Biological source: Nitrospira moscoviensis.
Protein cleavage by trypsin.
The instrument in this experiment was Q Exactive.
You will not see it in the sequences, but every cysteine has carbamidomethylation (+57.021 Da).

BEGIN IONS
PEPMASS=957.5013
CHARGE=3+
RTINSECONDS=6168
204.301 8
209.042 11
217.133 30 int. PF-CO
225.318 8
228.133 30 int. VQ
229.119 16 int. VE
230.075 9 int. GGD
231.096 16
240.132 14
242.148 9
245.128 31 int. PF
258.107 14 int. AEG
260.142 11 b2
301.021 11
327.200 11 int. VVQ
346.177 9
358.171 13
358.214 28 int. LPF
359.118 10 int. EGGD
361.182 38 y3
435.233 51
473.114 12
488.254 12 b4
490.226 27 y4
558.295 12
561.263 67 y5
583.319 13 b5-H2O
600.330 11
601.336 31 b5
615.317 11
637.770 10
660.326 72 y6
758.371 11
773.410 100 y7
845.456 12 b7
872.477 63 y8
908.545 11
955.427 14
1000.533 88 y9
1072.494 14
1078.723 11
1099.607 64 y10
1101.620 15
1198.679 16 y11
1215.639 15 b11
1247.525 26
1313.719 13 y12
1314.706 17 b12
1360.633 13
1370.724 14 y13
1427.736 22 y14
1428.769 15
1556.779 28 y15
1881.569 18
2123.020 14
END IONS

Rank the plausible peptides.
MKVELPFLAEGVEGGDVVQVLVAEGER
ID confidence: almost certain